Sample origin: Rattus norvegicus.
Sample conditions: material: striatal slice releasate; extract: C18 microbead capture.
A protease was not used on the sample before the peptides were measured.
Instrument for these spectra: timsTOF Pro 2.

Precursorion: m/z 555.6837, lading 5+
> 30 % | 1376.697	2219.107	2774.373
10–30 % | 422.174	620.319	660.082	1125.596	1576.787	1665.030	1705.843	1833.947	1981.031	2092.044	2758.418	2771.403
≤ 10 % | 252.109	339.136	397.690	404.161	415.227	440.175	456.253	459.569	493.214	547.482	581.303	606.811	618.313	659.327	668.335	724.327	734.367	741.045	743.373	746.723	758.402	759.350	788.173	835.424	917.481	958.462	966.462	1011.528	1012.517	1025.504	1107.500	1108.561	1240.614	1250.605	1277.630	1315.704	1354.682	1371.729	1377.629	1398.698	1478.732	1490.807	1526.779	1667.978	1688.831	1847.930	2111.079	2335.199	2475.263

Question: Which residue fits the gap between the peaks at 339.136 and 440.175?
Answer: The step is 101.039; threonine (T) has residue mass 101.048 and matches it.

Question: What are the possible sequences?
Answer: HNSTPKEFKESLHNNPANRRTTPV, probability 99%

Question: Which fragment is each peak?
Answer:
ion	m/z
parent	2774.37
y12	1376.70
y11++	620.32
y17	1981.03
y15	1705.84
y18-H2O	2092.04
y14	1576.79
y10	1125.60
y16	1833.95
b4-H2O	422.17
y20	2335.20
y16++	917.48
internal-RTTP	456.25
b12	1398.70
b2	252.11
y19+++	746.72
b4	440.18
y10-NH3	1108.56
b7++	397.69
b13-H2O++	759.35
b3	339.14
y12+++	459.57
y15-NH3	1688.83
b17++	966.46

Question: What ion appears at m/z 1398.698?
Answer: For m/z 1398.698, the assignment is b12: the first 12 residues (HNSTPKEFKESL), charge 1+.